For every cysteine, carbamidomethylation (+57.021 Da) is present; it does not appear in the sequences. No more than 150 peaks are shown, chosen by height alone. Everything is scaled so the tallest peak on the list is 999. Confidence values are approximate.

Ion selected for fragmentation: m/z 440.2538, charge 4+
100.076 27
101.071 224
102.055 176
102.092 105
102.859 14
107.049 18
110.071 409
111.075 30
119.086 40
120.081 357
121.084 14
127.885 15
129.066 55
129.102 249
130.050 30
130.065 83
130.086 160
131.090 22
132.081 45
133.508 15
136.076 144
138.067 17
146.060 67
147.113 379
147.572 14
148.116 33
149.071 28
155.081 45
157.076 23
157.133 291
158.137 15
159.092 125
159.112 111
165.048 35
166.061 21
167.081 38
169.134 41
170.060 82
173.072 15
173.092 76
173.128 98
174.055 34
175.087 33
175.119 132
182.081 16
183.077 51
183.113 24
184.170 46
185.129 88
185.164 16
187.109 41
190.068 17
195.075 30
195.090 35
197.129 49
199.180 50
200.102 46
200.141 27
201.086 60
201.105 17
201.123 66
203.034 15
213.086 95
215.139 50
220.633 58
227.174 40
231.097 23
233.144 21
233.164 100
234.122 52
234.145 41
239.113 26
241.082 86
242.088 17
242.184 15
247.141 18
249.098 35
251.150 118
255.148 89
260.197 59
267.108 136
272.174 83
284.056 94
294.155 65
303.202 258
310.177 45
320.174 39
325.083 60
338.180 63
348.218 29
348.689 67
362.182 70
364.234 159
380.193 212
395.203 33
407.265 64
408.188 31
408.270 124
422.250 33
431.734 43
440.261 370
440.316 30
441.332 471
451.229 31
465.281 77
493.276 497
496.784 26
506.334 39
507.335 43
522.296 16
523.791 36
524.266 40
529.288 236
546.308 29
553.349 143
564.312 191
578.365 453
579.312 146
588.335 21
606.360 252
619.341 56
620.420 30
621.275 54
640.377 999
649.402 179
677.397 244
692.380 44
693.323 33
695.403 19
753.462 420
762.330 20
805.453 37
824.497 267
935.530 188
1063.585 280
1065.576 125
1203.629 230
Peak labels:
147.113 y1
303.202 y3
220.633 y4++
553.349 y5
640.377 y6
753.462 y7
824.497 y8
227.174 b2
364.234 b3
493.276 b4
247.141 b4++
606.360 b5
677.397 b6
805.453 b7
129.102 y1-H2O
130.086 y1-NH3
422.250 y4-H2O
935.530 y9-H2O
1063.585 y10-H2O
199.180 a2
465.281 a4
578.365 a5
649.402 a6
294.155 internal HGV
320.174 internal SIH-H2O
338.180 internal SIH
362.182 internal LHE-H2O
380.193 internal LHE
395.203 internal SIHG
451.229 internal HELA
101.071 Q immonium
102.055 E immonium
110.071 H immonium
111.075 H immonium M+1
131.090 y1-NH3 M+1
148.116 y1 M+1
Peptide call: ILHELAQEALSIHGVK
Conf.: confident
Could also be: none
Modifications: none
Calculated mass: 1756.9836 Da
Precursor mass error: +1.4 ppm
Bonds covered: 13 of 15
Taxon: Danio rerio
Precursor neutral mass: 1756.986 Da
Order not fixed by the main ion series: G14-V15

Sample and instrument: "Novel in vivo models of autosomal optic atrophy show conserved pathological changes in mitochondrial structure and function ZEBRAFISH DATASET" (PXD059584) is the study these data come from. Species: Danio rerio. The sample: material: larval heads. The protein sample was treated with trypsin for digestion. Recorded on Q Exactive. Fragment m/z values are singly charged equivalents where a charge could be assigned, and as recorded otherwise.